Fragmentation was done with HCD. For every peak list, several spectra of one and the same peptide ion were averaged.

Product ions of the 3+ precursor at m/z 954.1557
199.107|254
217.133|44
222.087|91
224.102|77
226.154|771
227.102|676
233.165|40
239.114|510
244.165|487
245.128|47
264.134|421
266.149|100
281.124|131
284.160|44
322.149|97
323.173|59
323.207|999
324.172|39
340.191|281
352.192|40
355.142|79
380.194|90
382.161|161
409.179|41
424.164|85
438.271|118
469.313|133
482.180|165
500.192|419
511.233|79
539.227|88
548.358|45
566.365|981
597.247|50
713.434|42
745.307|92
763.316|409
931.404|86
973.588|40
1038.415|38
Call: THTC(cam)PP(ox)C(cam)PAPELLGGPSVFLFPPKPK
Estimated confidence: outside chance, 25%
Not ruled out: THTC(cam)PPC(cam)P(ox)APELLGGPSVFLFPPKPK [outside chance, 25%]; THTC(cam)PPC(cam)PAP(ox)ELLGGPSVFLFPPKPK [outside chance, 15%]; THTC(cam)PPC(cam)PAPELLGGP(ox)SVFLFPPKPK [outside chance, 15%]
The peaks do not settle the modification site.
Interpreted peaks for the first candidate: 244.165 [y2], 469.313 [y4], 566.365 [y5], 713.434 [y6], 973.588 [y8], 239.114 [b2], 500.192 [b4], 597.247 [b5], 1038.415 [b9], 226.154 [y2-H2O], 322.149 [b3-H2O], 482.180 [b4-H2O], 266.149 [internal PAP], 284.160 [internal PSV], 323.207 [internal PPK], 340.191 [internal PEL], 539.227 [internal PP(ox)C(cam)PA]